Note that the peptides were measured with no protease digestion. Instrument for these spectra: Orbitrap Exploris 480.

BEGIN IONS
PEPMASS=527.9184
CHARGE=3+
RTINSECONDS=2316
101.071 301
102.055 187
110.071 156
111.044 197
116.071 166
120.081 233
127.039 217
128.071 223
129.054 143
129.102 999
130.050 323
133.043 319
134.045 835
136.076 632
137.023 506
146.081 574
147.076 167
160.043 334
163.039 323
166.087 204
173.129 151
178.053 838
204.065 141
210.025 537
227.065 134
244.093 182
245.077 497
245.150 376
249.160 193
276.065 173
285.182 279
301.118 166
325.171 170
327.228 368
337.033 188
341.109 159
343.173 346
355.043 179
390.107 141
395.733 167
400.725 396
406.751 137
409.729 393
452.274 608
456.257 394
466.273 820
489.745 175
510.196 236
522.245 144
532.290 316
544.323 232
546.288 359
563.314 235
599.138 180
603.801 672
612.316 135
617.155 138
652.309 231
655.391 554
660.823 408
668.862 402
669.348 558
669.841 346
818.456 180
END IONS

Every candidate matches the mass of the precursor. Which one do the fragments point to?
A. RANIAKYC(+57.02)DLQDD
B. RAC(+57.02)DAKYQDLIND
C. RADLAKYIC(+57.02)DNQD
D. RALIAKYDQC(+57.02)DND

C fits best. The b and y ion matches total 1 for A, 1 for B, 10 for C and 3 for D.

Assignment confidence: confident
Peak labels:
ion	m/z
Imm-Q	101.07
Imm-C(cam)	133.04
y1	134.05
Imm-Y	136.08
y2-H2O	244.09
y2-NH3	245.08
b3	343.17
int. C(+57.02)DN	390.11
b7-H2O^2+	400.73
b7^2+	409.73
b4	456.26
b8^2+	466.27
parent-NH3^3+	522.25
b9^2+	546.29
b10^2+	603.80
b11-NH3^2+	652.31
b6	655.39
b11^2+	660.82
b7	818.46